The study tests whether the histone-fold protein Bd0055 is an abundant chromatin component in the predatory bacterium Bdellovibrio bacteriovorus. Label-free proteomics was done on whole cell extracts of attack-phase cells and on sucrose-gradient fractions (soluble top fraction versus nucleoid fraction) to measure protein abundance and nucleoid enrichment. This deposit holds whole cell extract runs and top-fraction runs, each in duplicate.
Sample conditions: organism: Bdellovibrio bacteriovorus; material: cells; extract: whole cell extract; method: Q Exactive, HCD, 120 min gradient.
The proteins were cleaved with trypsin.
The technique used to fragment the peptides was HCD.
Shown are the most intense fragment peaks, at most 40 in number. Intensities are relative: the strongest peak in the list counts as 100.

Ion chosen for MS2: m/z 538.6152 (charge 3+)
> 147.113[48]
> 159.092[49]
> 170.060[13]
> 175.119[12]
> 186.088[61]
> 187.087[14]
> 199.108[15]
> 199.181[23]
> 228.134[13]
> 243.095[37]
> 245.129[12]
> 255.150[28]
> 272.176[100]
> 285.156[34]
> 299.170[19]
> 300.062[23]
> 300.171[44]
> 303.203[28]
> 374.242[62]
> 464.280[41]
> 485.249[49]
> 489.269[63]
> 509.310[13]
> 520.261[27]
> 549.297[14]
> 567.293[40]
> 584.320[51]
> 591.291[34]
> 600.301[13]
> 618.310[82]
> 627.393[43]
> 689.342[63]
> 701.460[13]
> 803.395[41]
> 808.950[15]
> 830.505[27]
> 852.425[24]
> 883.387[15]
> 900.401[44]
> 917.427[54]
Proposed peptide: WIGQVLNNAEDAGVK
Reliability: 0.99
Could also be: n/a
Modifications: none
Elemental formula: C71H112N20O23
Precursor mass error: +1.8 ppm
Backbone bonds with an ion: 11 of 14
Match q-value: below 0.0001
Neutral mass: 1612.824 Da
What each peak is: [(147.113, "y1"), (159.092, "immonium W"), (186.088, "internal GQ"), (228.134, "internal QV"), (272.176, "a2"), (285.156, "internal GQV"), (299.170, "internal IGQ"), (300.171, "b2"), (303.203, "y3"), (374.242, "y4"), (485.249, "b4"), (489.269, "y5"), (567.293, "b5-NH3"), (584.320, "b5"), (600.301, "y6-H2O"), (618.310, "y6"), (689.342, "y7"), (803.395, "y8"), (900.401, "y9-NH3"), (917.427, "y9")]